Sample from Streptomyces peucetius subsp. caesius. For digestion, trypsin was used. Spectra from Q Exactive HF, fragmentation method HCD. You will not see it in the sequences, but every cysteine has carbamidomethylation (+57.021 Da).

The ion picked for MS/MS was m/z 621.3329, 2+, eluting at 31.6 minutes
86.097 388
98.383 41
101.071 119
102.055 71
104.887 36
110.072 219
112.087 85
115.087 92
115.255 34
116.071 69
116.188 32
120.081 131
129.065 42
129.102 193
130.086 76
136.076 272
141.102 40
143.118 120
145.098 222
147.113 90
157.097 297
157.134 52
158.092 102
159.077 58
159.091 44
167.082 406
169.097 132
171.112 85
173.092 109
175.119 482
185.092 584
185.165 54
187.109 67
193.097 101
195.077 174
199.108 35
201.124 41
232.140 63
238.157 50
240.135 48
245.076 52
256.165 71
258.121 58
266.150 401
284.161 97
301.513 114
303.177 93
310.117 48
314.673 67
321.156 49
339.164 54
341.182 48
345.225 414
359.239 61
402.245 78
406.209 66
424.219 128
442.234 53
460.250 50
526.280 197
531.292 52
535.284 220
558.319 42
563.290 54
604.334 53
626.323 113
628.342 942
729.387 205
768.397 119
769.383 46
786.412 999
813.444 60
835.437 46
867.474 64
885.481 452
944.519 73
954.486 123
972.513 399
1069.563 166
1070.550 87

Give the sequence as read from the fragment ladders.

A precursor at m/z 621.3329 with charge 2+ means a neutral mass of 1240.651 Da.

y ladder from the C-terminus, baseline water + proton = 19.018:
y1 175.119: +156.101 = R
y2 232.140: +57.021 = G
y3 345.225: +113.085 = L/I
y4 460.250: +115.025 = D
y5 531.292: +71.042 = A
y6 628.342: +97.050 = P
y7 729.387: +101.045 = T
y8 786.412: +57.025 = G
y9 885.481: +99.069 = V
y10 972.513: +87.032 = S
y11 1069.563: +97.050 = P
Final y -> MH+: 172.10 = a gap consistent with A + T

What the steps support is <172.10>PSVGTPADLGR; they leave the rest open. Mass does not tell L from I, so L stands for either.

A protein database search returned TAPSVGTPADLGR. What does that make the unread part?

- TA: calculated 172.085, observed 172.10
Peptide mass: 1240.641 Da (calculated).

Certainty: fairly confident, 90%
Annotation: 786.412 -> y8 | 628.342 -> y6 | 185.092 -> PS internal | 175.119 -> y1 | 885.481 -> y9 | 345.225 -> y3 | 167.082 -> PS-H2O internal | 266.150 -> PSV-H2O internal | 972.513 -> y10 | 86.097 -> immonium L/I | 157.097 -> VG internal | 145.098 -> a2 | 535.284 -> y11 2+ | 729.387 -> y7 | 526.280 -> y11-H2O 2+ | 129.102 -> VG-CO internal | 1069.563 -> y11 | 169.097 -> AP internal | 143.118 -> LG-CO internal | 768.397 -> y8-H2O | 173.092 -> b2 | 158.092 -> y1-NH3 | 284.161 -> PSV internal | 112.087 -> immonium R-NH3 | 171.112 -> LG internal | 314.673 -> y6 2+ | 187.109 -> SV internal | 867.474 -> y9-H2O | 232.140 -> y2 | 159.077 -> GT internal | 339.164 -> b4-H2O | 531.292 -> y5 | 460.250 -> y4 | 341.182 -> PSVG internal | 769.383 -> y8-NH3 | 141.102 -> AP-CO internal | 199.108 -> TP internal